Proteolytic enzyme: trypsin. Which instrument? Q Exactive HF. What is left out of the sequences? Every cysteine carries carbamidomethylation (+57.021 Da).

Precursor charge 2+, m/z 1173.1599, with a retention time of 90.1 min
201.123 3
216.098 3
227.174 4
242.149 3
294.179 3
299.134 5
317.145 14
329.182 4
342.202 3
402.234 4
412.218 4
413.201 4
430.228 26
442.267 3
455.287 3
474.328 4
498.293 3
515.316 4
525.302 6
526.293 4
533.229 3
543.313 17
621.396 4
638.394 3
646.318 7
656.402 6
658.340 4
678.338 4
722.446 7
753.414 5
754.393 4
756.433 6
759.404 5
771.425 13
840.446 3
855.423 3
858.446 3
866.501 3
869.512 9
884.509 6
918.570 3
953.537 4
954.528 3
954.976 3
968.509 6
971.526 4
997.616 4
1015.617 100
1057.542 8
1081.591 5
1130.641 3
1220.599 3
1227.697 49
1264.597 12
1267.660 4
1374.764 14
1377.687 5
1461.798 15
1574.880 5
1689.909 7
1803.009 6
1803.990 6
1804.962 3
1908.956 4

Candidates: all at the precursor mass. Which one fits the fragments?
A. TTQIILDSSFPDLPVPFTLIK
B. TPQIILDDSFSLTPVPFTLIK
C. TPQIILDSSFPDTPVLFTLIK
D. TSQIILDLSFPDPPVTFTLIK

D, that is, TSQIILDLSFPDPPVTFTLIK. b and y ions matched in the spectrum: 2 for A, 5 for B, 4 for C and 17 for D.

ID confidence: 90%
Fragment ions:
201.12  int(LS)
216.10  int(SQ)
227.17  int(II)
242.15  int(QI)
294.18  int(PPV)
299.13  b3-H2O
317.15  b3
329.18  int(SQI)
342.20  int(ILD)
402.23  a4
412.22  b4-H2O
413.20  b4-NH3
430.23  b4
442.27  int(SQII)
455.29  int(IILD)
474.33  y4
515.32  a5
525.30  b5-H2O
543.31  b5
621.40  y5
656.40  b6
722.45  y6
753.41  b7-H2O
754.39  b7-NH3
771.43  b7
866.50  b8-H2O
884.51  b8
918.57  y8
953.54  b9-H2O
997.62  y9-H2O
1015.62  y9
1130.64  y10
1227.70  y11
1374.76  y12
1461.80  y13
1574.88  y14
1689.91  y15